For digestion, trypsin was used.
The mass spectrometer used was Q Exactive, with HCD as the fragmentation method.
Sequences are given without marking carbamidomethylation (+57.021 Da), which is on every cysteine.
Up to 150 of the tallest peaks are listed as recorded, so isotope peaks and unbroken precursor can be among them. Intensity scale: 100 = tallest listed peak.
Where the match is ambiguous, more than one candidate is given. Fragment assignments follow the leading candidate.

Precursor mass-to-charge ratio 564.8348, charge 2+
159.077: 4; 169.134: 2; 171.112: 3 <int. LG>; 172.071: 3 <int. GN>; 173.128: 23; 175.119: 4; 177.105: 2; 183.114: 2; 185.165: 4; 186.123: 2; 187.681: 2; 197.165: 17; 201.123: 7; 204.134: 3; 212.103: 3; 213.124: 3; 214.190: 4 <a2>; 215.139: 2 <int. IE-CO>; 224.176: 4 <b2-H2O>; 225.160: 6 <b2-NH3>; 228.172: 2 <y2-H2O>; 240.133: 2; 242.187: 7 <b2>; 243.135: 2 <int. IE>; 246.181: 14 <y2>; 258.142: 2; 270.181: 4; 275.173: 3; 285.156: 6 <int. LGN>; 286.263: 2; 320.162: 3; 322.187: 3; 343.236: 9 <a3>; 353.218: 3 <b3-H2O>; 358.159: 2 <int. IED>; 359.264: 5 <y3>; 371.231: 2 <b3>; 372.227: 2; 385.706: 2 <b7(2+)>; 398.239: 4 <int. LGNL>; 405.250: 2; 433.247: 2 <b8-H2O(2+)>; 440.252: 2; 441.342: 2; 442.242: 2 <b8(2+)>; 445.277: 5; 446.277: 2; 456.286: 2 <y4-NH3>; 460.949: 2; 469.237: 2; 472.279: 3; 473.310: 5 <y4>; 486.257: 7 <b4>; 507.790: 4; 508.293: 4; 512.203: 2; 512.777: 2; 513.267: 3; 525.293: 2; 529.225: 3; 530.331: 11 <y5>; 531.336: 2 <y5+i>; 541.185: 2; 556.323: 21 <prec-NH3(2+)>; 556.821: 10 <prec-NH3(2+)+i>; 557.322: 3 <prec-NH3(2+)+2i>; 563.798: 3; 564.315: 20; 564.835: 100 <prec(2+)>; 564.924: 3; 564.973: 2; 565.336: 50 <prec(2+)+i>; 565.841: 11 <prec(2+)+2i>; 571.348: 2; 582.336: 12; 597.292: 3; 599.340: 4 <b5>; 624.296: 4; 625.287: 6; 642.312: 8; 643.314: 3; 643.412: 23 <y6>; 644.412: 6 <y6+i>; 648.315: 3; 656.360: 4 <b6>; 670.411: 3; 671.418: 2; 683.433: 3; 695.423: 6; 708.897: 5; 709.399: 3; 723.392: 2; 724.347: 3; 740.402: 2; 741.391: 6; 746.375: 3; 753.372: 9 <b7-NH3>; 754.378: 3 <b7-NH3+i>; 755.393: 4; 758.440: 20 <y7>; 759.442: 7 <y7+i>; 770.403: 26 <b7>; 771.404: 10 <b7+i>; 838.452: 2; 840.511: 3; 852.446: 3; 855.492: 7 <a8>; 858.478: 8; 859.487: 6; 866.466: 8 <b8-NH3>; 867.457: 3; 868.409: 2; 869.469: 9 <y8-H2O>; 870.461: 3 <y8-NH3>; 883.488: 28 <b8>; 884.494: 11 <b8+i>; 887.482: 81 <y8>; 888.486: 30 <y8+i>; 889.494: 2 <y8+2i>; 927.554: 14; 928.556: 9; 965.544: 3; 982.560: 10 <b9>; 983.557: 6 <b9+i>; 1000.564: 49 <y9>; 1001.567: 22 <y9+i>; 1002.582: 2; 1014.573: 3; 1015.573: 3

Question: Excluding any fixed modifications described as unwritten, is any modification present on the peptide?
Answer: No, none.

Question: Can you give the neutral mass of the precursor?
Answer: The neutral mass is 1127.655 Da, from (m/z − 1.00728) × 2.

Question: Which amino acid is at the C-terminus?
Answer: K, lysine.

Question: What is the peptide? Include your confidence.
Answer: KIEDLGNLVK 99%
Apparently also in the isolation window: TVSGLVVEPVK (2+), giving b2 201.123, y4 472.279, y5 571.348, y6 670.411, y9 927.554